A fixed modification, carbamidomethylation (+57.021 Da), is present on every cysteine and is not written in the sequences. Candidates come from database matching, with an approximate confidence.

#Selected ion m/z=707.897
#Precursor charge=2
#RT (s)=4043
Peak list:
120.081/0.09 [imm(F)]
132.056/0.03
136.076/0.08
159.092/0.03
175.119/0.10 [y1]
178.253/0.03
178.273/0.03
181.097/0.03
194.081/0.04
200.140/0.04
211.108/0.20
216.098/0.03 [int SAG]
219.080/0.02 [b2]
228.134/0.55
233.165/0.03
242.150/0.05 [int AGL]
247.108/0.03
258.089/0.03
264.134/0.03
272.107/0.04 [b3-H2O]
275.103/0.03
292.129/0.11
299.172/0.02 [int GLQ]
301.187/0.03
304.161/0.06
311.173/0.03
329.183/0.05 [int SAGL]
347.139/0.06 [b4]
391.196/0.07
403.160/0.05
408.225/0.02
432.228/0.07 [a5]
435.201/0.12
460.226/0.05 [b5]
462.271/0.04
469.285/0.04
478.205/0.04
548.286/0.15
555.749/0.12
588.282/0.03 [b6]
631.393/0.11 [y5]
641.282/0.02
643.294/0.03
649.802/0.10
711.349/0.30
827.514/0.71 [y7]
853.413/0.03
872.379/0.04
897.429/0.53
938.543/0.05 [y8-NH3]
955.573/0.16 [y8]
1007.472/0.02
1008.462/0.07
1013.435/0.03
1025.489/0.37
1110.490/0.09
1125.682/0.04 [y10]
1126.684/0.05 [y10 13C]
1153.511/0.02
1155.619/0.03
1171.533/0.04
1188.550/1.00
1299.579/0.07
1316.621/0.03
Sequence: MSAGLQPVPIVFR (secure, 99%)
Protein's organism: Mus musculus; Observed mass: 1413.779 Da; Residues the ladder does not order: M1-S2, P7-V8, P9-F12

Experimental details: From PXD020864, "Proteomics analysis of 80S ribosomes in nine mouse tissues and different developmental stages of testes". Source organism: Mus musculus. Experimental condition: material: kidney; time: adult; extract: 80S ribosome (monosome) proteins. Proteolysis was carried out with trypsin. Acquisition details: instrument Orbitrap Fusion Lumos, fragmentation HCD.